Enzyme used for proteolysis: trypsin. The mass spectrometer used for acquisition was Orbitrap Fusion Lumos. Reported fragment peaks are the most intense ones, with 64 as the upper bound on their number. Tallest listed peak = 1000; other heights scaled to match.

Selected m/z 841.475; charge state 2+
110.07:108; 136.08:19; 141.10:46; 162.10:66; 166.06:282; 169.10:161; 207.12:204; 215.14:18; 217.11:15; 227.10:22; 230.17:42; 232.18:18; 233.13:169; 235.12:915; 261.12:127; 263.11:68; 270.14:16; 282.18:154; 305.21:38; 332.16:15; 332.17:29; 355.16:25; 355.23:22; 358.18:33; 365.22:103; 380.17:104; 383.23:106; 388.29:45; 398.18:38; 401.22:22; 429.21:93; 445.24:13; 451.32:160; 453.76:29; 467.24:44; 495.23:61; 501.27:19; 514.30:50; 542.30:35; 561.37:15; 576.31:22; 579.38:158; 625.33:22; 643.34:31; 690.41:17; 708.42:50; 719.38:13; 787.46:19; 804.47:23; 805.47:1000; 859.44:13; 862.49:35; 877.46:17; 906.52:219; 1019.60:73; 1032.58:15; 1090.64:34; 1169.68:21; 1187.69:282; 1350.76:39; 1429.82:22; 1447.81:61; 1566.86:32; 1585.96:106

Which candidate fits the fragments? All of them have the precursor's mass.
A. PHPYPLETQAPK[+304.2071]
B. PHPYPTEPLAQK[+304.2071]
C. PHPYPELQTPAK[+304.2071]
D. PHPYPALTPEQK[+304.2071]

D: PHPYPALTPEQK[+304.2071]. Match counts for b and y ions: 8 for A, 9 for B, 8 for C and 14 for D.

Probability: 90%
Fragment annotation: imm. H = 110.07, imm. Y = 136.08, int. PA-CO = 141.10, int. PA = 169.10, a2 = 207.12, int. LT = 215.14, b2-H2O = 217.11, int. PE = 227.10, int. PY-CO = 233.13, b2 = 235.12, int. PY = 261.12, int. PAL = 282.18, cleaved tag = 305.21, b3 = 332.17, int. PEQ = 355.16, int. PYP = 358.18, int. PALT = 383.23, int. HPY = 398.18, int. PYPA = 429.21, int. YPAL = 445.24, y1 = 451.32, a4 = 467.24, b4 = 495.23, int. PYPAL = 542.30, y2-H2O = 561.37, y2 = 579.38, int. PYPALT = 643.34, y3-H2O = 690.41, y3 = 708.42, y4-H2O = 787.46, y4 = 805.47, b8-H2O = 859.44, b8 = 877.46, y5 = 906.52, y6 = 1019.60, y7 = 1090.64, y8-H2O = 1169.68, y8 = 1187.69, y9 = 1350.76, y10 = 1447.81, y11-H2O = 1566.86